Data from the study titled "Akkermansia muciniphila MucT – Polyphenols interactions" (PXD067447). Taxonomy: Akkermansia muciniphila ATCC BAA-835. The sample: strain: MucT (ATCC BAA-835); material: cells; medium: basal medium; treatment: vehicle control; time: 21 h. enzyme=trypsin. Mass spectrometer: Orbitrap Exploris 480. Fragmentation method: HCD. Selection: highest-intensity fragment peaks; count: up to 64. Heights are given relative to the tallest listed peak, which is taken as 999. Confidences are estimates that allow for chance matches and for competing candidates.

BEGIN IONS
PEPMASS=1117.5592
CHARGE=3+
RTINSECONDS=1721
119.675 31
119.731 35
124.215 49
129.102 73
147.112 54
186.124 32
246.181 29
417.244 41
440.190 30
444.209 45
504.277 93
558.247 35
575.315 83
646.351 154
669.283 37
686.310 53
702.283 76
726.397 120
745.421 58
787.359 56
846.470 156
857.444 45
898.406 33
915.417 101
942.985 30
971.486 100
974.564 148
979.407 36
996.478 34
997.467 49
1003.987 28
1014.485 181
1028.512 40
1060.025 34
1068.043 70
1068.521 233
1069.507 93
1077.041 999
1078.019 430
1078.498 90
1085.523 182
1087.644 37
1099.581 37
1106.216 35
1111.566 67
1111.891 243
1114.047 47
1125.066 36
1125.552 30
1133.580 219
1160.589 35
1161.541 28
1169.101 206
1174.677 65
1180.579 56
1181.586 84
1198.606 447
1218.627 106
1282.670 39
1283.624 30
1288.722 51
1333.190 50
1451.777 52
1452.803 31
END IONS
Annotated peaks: 147.112 (y(1) +K), 246.181 (y(2) +V), 417.244 (y(4) +GN), 504.277 (y(5) +S), 575.315 (y(6) +A), 646.351 (y(7) +A), 745.421 (y(8) +V), 846.470 (y(9) +T), 974.564 (y(10) +K), 1087.644 (y(11) +I), 1174.677 (y(12) +S), 1288.722 (y(13) +N), 1451.777 (y(14) +Y), 726.397 (y(14)^2), 857.444 (y(16)^2 +FD), 942.985 (y(18)^2 +GN), 971.486 (y(19)^2 +G), 1028.512 (y(20)^2 +N), 1077.041 (y(21)^2 +P), 1133.580 (y(22)^2 +L), 1169.101 (y(23)^2 +A), 1218.627 (y(24)^2 +V), 1282.670 (y(25)^2 +Q), 1333.190 (y(26)^2 +T), 186.124 (b(2) +GK), 444.209 (b(4) +EE), 558.247 (b(5) +N), 686.310 (b(6) +Q), 787.359 (b(7) +T), 915.417 (b(8) +Q), 1014.485 (b(9) +V), 1085.523 (b(10) +A), 1198.606 (b(11) +L), 129.102 (y(1)-H2O), 1068.043 (y(21)-H2O^2), 1068.521 (y(21)-NH3^2), 1125.066 (y(22)-NH3^2), 1160.589 (y(23)-NH3^2), 669.283 (b(6)-NH3), 996.478 (b(9)-H2O), 997.467 (b(9)-NH3), 1181.586 (b(11)-NH3), 1111.566 (prec-H2O^3), 1111.891 (prec-NH3^3), 440.190 (int PNGGN)
What it could be:
- GKEENQTQVALPNGGNFDYNSIKTVAASGNVK: 99%
Modified residues: none
Calculated monoisotopic mass: 3349.6539 Da
Intensity explained: 81%
Cleavages seen: 26 of 31
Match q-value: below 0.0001
Precursor neutral mass: 3349.656 Da
Order not fixed by the main ion series: G1-K2, G15-N16, F17-D18, G29-N30